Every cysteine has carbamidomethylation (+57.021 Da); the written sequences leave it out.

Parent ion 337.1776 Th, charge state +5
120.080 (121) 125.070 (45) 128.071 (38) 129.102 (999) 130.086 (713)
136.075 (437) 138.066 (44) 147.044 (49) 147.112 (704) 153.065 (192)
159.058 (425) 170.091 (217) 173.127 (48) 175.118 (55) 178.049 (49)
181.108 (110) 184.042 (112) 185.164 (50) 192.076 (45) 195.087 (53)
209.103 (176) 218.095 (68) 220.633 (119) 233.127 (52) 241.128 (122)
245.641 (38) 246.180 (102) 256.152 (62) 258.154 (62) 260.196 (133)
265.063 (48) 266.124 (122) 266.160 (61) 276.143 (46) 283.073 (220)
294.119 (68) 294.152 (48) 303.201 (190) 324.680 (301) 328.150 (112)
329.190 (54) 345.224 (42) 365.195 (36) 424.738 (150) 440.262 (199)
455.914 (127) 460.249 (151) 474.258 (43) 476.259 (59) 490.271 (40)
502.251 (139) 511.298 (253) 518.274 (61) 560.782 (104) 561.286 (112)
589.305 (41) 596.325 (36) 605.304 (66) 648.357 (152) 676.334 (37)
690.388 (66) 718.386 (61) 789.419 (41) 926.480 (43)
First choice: NMATRPYSIHAHGVK - 99%
Elemental formula: C73H116N24O20S
Matched intensity: 61%
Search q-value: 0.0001
Ion assignments:
y1 147.112
y2 246.180
y3 303.201
y4 440.262
y4++ 220.633
y5 511.298
y5++ 256.152
y6 648.357
y6++ 324.680
y8++ 424.738
y12+++ 455.914
y1-H2O 129.102
y1-NH3 130.086
a2 218.095
parent+++ 561.286
HA-CO internal 181.108
HG internal 195.087
HA internal 209.103
TR internal 258.154
AHG internal 266.124
HGV internal 294.152
ATR internal 329.190
Y immonium 136.075

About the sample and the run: Protein digestion was performed with trypsin.